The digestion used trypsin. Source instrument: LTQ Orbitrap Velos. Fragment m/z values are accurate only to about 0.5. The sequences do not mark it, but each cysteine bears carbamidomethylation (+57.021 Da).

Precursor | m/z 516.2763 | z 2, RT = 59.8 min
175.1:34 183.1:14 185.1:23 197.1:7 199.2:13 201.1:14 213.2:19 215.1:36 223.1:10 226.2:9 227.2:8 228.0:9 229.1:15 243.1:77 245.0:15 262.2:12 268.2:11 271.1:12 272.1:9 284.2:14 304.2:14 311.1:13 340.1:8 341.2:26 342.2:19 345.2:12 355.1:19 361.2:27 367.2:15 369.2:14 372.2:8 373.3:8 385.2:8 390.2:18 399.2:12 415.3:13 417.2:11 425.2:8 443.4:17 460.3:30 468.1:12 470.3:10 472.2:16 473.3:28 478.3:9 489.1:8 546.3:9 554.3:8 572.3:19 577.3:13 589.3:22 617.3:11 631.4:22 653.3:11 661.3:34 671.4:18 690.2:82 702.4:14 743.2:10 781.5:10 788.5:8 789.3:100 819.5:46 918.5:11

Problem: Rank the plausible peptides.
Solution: IEVTEVGER - 0.99

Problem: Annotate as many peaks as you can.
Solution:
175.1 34 y(1)
183.1 14 none
185.1 23 none
197.1 7 none
199.2 13 none
201.1 14 none
213.2 19 none
215.1 36 a(2)
223.1 10 none
226.2 9 none
227.2 8 none
228.0 9 none
229.1 15 none
243.1 77 b(2)
245.0 15 none
262.2 12 none
268.2 11 none
271.1 12 none
272.1 9 none
284.2 14 none
304.2 14 y(2)
311.1 13 none
340.1 8 none
341.2 26 none
342.2 19 b(3)
345.2 12 none
355.1 19 none
361.2 27 y(3)
367.2 15 none
369.2 14 none
372.2 8 none
373.3 8 none
385.2 8 none
390.2 18 none
399.2 12 none
415.3 13 none
417.2 11 none
425.2 8 b(4)-18
443.4 17 none
460.3 30 y(4)
468.1 12 none
470.3 10 none
472.2 16 none
473.3 28 none
478.3 9 none
489.1 8 none
546.3 9 none
554.3 8 b(5)-18
572.3 19 b(5)
577.3 13 none
589.3 22 y(5)
617.3 11 none
631.4 22 none
653.3 11 b(6)-18
661.3 34 none
671.4 18 b(6)
690.2 82 y(6)
702.4 14 none
743.2 10 none
781.5 10 none
788.5 8 none
789.3 100 y(7)
819.5 46 none
918.5 11 y(8)